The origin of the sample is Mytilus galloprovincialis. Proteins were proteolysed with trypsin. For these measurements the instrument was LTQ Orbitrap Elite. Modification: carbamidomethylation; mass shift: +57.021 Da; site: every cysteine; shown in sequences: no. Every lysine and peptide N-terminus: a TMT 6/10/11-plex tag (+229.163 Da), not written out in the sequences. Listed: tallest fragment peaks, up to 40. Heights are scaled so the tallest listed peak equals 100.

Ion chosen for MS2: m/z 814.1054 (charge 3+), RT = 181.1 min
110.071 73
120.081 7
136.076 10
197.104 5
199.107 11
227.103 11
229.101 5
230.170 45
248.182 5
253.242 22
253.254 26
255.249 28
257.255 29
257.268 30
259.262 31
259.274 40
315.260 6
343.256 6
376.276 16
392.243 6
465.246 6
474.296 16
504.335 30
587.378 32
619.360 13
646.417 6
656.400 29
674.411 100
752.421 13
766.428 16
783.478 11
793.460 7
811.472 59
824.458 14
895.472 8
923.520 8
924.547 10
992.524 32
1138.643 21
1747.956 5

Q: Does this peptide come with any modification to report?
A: Nope.

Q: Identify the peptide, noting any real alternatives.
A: IMLSHLVDYFPEFDGAK
Confidence: 0.99
Close rivals: none in contention

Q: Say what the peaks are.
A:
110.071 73 H immonium
120.081 7 F immonium
136.076 10 Y immonium
197.104 5 n/a
199.107 11 PE-CO internal
227.103 11 PE internal
229.101 5 n/a
230.170 45 whole tag
248.182 5 n/a
253.242 22 n/a
253.254 26 n/a
255.249 28 n/a
257.255 29 n/a
257.268 30 n/a
259.262 31 n/a
259.274 40 n/a
315.260 6 a1
343.256 6 b1
376.276 16 y1
392.243 6 n/a
465.246 6 HLVD internal
474.296 16 b2
504.335 30 y3
587.378 32 b3
619.360 13 y4
646.417 6 a4
656.400 29 b4-H2O
674.411 100 b4
752.421 13 n/a
766.428 16 y5
783.478 11 a5
793.460 7 b5-H2O
811.472 59 b5
824.458 14 n/a
895.472 8 y6
923.520 8 n/a
924.547 10 b6
992.524 32 y7
1138.643 21 b8
1747.956 5 n/a

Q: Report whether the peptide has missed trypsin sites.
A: Zero missed sites.

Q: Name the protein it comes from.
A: Guanine nucleotide-binding protein subunit alpha (MGAL_10B079922, A0A8B6GHF9), residues 259 to 275.

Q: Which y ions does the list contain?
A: y1, y3, y4, y5, y6 and y7.

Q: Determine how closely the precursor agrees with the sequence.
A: The theoretical value, m/z 814.1044, yields a relative error of +1.2 ppm.